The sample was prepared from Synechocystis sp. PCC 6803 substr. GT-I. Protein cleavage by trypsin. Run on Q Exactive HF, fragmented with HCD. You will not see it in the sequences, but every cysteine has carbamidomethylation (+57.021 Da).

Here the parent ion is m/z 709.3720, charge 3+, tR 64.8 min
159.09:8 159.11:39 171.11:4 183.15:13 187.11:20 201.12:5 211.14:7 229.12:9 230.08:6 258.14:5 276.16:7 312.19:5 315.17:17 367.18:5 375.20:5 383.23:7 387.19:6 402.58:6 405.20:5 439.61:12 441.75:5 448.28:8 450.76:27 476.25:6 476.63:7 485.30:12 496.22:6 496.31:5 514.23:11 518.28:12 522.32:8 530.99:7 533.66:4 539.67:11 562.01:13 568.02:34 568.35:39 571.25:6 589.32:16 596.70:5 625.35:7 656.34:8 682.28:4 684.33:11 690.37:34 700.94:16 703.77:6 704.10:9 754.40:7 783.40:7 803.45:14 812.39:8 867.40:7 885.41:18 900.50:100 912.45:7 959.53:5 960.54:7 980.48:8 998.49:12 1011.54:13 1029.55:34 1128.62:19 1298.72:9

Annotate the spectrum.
{"y2+ +EK": 276.16, "y3+ +E": 405.20, "y4+ +L": 518.28, "y5+ +A": 589.32, "y6+ +T": 690.37, "y7+ +L": 803.45, "y8+ +P": 900.50, "y8++": 450.76, "y9+ +E": 1029.55, "y10+ +V": 1128.62, "y12+ +GL": 1298.72, "b2+ +SV": 187.11, "b3+ +Q": 315.17, "b8+": 885.41, "b9+ +L": 998.49, "y2-H2O+": 258.14, "y3-H2O+": 387.19, "y8-H2O++": 441.75, "y9-H2O+": 1011.54, "b8-H2O+": 867.40, "b9-H2O+": 980.48, "a2+": 159.11, "internal-GL": 171.11, "internal-PL-CO": 183.15, "internal-VE-CO": 201.12, "internal-PL": 211.14, "internal-VE": 229.12, "internal-PLT": 312.19, "internal-PLTA": 383.23, "internal-PLTAL": 496.31, "internal-PTWE": 514.23, "internal-PTWEG": 571.25, "internal-PLTALE": 625.35, "internal-PTWEGL": 684.33, "Imm-W": 159.09}

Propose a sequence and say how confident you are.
{"SVQPTWEGLVEPLTALEEK": 0.99}

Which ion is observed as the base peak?
Assignment for m/z 900.50: y8+, i.e. the last 8 residues (PLTALEEK), charge 1+.

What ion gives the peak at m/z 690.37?
Peak at m/z 690.37, assigned y6+: the last 6 residues (TALEEK), charge 1+.